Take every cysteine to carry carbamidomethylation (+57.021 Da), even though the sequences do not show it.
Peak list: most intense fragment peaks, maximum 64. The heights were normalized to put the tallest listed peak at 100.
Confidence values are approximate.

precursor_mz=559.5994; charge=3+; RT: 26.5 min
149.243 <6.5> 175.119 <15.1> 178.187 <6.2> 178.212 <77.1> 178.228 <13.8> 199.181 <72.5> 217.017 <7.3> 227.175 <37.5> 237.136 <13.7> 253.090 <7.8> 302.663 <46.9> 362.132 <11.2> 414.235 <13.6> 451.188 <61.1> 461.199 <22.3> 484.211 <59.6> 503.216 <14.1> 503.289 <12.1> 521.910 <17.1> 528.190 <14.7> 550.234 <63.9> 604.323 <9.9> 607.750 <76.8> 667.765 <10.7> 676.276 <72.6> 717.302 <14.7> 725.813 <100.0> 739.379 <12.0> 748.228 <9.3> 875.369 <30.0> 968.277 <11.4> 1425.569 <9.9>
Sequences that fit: {"LIVHN[Deamidated]GYCDGRSER": "good, 90%"}
Formula: C69H109N23O24S; Explained intensity: 69%
Ion assignments: y1 = 175.119 | a2 = 199.181 | b2 = 227.175 | int. VH = 237.136 | y5++ = 302.663 | y11+++ = 451.188 | y12+++ = 484.211 | y9++ = 550.234 | y5 = 604.323 | y10++ = 607.750 | y11-NH3++ = 667.765 | y11++ = 676.276 | y12-NH3++ = 717.302 | y12++ = 725.813

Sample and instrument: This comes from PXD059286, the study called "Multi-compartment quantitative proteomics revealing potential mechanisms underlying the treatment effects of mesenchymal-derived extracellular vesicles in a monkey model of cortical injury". The sample derives from Macaca mulatta. Aged female rhesus monkeys received a cortical injury to the hand area of primary motor cortex and were given intravenous vehicle (PBS) or mesenchymal stromal cell-derived extracellular vesicles; brain tissue, CSF and plasma proteomes were profiled over time. These runs are depleted plasma collected 14 days after injury, before the second infusion, from six monkeys. High Select depletion of abundant plasma proteins, detergent-cocktail extraction, precipitation and on-pellet trypsin digestion (SEPOD); nano-LC on 65 cm CSH C18 column, 180 min gradient, Orbitrap Fusion Lumos DDA, 240k MS1, HCD MS2 in Orbitrap. Peptides were produced with trypsin as the protease. Which instrument and fragmentation? Orbitrap Fusion Lumos and HCD.